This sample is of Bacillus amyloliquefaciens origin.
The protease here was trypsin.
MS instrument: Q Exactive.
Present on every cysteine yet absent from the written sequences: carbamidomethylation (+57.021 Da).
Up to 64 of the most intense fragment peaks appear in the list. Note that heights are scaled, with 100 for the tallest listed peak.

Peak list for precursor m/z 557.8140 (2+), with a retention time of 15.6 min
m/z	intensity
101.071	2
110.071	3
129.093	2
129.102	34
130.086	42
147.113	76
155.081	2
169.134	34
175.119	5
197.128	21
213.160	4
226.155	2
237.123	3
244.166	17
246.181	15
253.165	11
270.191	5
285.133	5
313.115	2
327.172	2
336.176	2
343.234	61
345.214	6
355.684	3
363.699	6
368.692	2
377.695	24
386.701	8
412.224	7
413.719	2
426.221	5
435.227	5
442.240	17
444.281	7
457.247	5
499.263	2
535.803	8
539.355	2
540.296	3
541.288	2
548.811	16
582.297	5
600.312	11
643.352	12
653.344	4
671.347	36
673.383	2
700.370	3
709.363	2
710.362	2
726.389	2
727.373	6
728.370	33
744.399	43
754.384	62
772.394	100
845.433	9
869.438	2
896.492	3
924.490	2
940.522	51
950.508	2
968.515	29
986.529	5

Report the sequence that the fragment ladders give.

The neutral mass is 1113.613 Da for the 2+ precursor at m/z 557.8140.

Stepping through the y ions from the C-terminus, beginning from water plus a proton (19.018):
y1 147.113: +128.095 = K
y2 246.181: +99.068 = V
y3 343.234: +97.053 = P
y4 444.281: +101.047 = T
y? 673.383: +229.102 = a mass that would fit Q + T
y? 845.433: +172.050 = a mass that would fit D + G
The whole peptide (MH+) lies 269.19 above the last y ion, matching a mass that would fit L/I + R

Take a proton (1.007) as the start and read the b series from the N-terminus:
b2 270.191: +269.184 = a mass that would fit L/I + R
b4 442.240: +172.049 = a mass that would fit D + G
b5 499.263: +57.023 = G
b6 600.312: +101.049 = T
b7 671.347: +71.035 = A
b8 772.394: +101.047 = T
b9 869.438: +97.044 = P
b10 968.515: +99.077 = V
Difference between MH+ less water and the last b ion: 128.10 = K

Combined: [gap 269.184][gap 172.049]GTATPVK. These steps give only the mass of each gap.

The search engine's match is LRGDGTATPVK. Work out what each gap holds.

LR accounts for the 269.184 gap (calc. 269.185).
GD accounts for the 172.049 gap (calc. 172.048).
The whole peptide comes to 1113.614 Da, against 1113.613 measured.

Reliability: 99%
Assignments:
- y1-H2O, 129.102
- y1-NH3, 130.086
- y1, 147.113
- internal PV-CO, 169.134
- internal PV, 197.128
- y2, 246.181
- b2-NH3, 253.165
- b2, 270.191
- b7-H2O 2+, 327.172
- b7 2+, 336.176
- y3, 343.234
- b8-H2O 2+, 377.695
- b8 2+, 386.701
- b9-H2O 2+, 426.221
- b9 2+, 435.227
- b4, 442.240
- y4, 444.281
- b5, 499.263
- parent-H2O 2+, 548.811
- b6-H2O, 582.297
- b6, 600.312
- a7, 643.352
- b7, 671.347
- y7, 673.383
- a8, 744.399
- b8-H2O, 754.384
- b8, 772.394
- y9, 845.433
- b9, 869.438
- a10, 940.522
- b10-H2O, 950.508
- b10, 968.515